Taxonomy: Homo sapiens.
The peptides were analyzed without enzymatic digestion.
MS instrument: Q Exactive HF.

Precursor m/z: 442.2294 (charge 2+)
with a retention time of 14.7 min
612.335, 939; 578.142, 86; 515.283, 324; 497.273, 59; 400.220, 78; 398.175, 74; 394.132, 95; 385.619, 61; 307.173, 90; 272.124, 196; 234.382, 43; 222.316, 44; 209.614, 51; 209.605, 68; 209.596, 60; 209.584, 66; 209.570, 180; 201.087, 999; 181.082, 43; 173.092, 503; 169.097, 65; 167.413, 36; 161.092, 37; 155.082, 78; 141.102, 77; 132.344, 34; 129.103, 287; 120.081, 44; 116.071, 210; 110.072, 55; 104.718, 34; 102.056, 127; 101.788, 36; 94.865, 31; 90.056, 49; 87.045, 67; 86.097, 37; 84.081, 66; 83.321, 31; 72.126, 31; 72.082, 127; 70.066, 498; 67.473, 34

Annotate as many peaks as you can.
ion	m/z
y1	90.056
y2	161.092
y6	612.335
b2	201.087
b3	272.124
b4	400.220
b5	497.273
a2	173.092
imm. P	70.066
imm. K-NH3	84.081
imm. E	102.056

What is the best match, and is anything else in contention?
AEAKPPEAA - highly likely

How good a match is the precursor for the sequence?
Referenced to the computed m/z of 442.2296, the error is -0.5 ppm.

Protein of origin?
Rho guanine nucleotide exchange factor 17 (ARHGEF17, Q96PE2), residues 1038 to 1046.

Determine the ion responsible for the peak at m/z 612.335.
m/z 612.335 is labelled y6, which refers to the last 6 residues (KPPEAA), charge 1+.

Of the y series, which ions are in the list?
y1, y2 and y6.